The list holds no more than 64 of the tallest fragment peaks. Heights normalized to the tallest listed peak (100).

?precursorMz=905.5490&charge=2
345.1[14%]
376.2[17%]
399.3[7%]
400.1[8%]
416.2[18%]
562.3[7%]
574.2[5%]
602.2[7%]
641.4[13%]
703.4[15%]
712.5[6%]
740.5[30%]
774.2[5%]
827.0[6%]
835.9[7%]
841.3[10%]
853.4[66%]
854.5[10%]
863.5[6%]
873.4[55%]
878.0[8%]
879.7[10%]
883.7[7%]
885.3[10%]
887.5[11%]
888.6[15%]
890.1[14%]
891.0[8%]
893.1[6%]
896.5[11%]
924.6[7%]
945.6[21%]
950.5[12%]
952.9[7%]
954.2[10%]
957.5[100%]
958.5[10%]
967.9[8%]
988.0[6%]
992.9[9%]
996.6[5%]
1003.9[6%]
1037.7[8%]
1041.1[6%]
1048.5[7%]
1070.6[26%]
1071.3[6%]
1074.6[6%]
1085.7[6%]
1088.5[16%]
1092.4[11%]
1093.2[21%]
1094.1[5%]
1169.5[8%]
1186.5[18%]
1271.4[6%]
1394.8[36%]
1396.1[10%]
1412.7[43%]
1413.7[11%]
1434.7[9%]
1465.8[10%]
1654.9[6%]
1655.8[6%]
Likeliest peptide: (+229.16)-DAPQVLPGQLSVK(+229.16)
Chance of being right: 99%
Next best: none found
Mods: a TMT 6/10/11-plex tag on the N-terminus and a TMT 6/10/11-plex tag on K13 | Monoisotopic mass: 1809.0766 Da | From protein: Regulating synaptic membrane exocytosis protein 1 (RIMS1, Q86UR5) | Position in protein: 737-749 | Precursor neutral mass: 1809.083 Da | Order taken from the database: P3-Q4, G8-L10, S11-V12
Marked peaks:
- 957.5: y7
- 853.4: b6
- 1394.8: y11
- 740.5: b5
- 1070.6: y8
- 416.2: b2
- 376.2: y1
- 345.1: b1
- 641.4: b4
- 950.5: b7
- 896.5: parent-H2O++
- 854.5: b6 iso1
- 958.5: y7 iso1
- 1465.8: y12
- 1434.7: b12
- 562.3: y3

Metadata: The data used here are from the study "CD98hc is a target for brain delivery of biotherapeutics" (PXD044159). The sample under study is from Homo sapiens. Protease used: trypsin. Instrument: Orbitrap Fusion, CID. Fragment tolerance: 0.5 m/z.